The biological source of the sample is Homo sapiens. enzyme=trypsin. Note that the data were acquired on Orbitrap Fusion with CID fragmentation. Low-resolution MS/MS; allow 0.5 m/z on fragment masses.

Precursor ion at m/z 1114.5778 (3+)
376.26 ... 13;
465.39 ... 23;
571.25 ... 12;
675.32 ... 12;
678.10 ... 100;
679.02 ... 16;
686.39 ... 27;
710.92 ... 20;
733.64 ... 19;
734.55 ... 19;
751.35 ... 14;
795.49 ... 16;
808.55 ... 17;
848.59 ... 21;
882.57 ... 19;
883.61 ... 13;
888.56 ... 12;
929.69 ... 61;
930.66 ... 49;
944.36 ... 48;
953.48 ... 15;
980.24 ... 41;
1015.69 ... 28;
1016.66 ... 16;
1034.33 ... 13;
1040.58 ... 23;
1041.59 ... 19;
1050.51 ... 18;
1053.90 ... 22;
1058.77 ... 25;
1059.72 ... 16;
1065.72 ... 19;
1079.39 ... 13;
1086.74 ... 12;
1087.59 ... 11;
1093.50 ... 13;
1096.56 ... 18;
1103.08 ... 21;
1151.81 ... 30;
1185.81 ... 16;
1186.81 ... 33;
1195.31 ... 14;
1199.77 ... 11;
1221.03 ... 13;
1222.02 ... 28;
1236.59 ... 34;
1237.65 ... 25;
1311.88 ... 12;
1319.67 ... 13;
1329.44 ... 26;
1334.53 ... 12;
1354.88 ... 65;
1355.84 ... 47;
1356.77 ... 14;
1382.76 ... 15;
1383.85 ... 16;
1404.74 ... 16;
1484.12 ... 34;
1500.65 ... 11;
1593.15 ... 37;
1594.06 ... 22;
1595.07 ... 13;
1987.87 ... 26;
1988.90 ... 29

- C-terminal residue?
  K (lysine).

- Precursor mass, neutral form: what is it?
  (m/z − 1.00728) × 3 = 3340.712 Da.

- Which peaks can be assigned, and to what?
  y8^2 = 678.10 | y8 = 1354.88 | y4 = 929.69 | b6 = 944.36 | y8+i = 1355.84 | b21^2 or y9 = 1484.12 | b8 = 1236.59 | y6 = 1186.81 | b14+i = 1988.90 | b4 = 686.39 | b14 = 1987.87 | b8+i = 1237.65 | y5 = 1058.77 | y4^2 = 465.39 | y14^2 = 1053.90 | b12^2 = 848.59 | y2 = 733.64 | y5+i = 1059.72 | y1 = 376.26 | b9-18 or y18-18^2 = 1319.67 | y11^2 = 888.56 | b3 = 571.25 | y16^2 = 1199.77 | y21^2 = 1500.65

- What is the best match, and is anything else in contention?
  * (tmt)-IVEDEEYETTQEYEPAQEPVK(tmt)K(tmt) [99%]

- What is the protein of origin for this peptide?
  Pro-neuregulin-1, membrane-bound isoform (NRG1, Q02297), residues 519 to 540.